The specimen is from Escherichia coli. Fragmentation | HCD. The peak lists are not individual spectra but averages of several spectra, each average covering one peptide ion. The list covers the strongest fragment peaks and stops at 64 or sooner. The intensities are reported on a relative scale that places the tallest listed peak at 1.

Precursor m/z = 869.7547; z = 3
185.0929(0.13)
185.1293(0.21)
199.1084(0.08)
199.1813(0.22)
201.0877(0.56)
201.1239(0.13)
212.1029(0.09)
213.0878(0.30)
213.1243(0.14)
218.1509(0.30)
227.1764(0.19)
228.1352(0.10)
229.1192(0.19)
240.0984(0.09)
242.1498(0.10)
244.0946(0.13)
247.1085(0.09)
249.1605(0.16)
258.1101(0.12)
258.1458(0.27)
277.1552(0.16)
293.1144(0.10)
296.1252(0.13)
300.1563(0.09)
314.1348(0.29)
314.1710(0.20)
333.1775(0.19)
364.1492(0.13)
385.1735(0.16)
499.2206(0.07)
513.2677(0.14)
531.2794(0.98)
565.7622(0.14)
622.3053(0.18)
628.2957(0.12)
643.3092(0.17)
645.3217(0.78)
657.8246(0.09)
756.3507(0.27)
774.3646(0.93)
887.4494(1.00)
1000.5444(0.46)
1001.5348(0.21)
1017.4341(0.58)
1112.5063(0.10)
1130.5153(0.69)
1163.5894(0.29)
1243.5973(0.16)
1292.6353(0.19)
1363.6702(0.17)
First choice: SAVEQQMN(deam)ELLAEYLLENPTDAK, confident
Explained intensity: 68%
Protein's organism: Escherichia coli
Order not fixed by the main ion series: S1-V3, E4-Q6, M7-L11, L16-E17, P19-T20, A22-K23
Peak labels: 185.1293 is LA internal, 199.1084 is PT internal, 199.1813 is LL-CO internal, 201.0877 is AE internal, 201.1239 is y(2)-NH3, 212.1029 is NP internal, 218.1509 is y(2), 227.1764 is LL internal, 229.1192 is VE internal, 240.0984 is EQ-H2O internal, 244.0946 is EN internal, 249.1605 is YL-CO internal, 258.1101 is EQ internal, 258.1458 is b(3), 277.1552 is YL internal, 293.1144 is EY internal, 296.1252 is PTD-H2O internal, 300.1563 is AVE internal, 314.1348 is PTD internal, 314.1710 is LAE internal, 333.1775 is y(3), 364.1492 is AEY internal, 385.1735 is PTDA internal, 513.2677 is y(5)-H2O, 531.2794 is y(5), 628.2957 is y(6)-NH3, 643.3092 is b(6), 645.3217 is y(6), 887.4494 is y(8), 1000.5444 is y(9), 1001.5348 is y(9)+i, 1163.5894 is y(10), 1292.6353 is y(11), 1363.6702 is y(12)